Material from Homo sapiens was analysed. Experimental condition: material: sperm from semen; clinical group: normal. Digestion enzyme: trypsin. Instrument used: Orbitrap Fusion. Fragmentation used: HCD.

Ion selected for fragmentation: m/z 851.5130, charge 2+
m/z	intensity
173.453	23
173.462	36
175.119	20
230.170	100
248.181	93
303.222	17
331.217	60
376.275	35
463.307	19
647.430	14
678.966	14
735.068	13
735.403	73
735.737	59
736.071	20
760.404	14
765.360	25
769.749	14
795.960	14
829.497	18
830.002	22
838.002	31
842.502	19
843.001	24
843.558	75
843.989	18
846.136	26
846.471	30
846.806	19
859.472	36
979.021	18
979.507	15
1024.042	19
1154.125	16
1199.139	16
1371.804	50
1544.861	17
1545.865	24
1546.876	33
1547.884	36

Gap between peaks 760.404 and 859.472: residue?
Taking the difference yields 99.068, in agreement with valine (V), residue mass 99.068.

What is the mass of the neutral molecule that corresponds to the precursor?
1701.011 Da; that is (m/z − 1.00728) times 2.

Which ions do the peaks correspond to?
230.170 -> intact tag, 303.222 -> a1+, 331.217 -> b1+, 376.275 -> y1+, 463.307 -> y2+, 647.430 -> y4+, 760.404 -> b6+, 842.502 -> precursor-H2O++, 843.001 -> precursor-NH3++, 843.558 -> y6+, 859.472 -> b7+, 1371.804 -> y12+

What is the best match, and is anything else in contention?
[+229.1629]-TPSTGSVPVALSK[+229.1629] (prob. 99%)

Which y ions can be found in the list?
y1, y2, y4, y6 and y12.

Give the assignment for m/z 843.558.
The signal at m/z 843.558 is annotated y6+: the last 6 residues (PVALSK), charge 1+.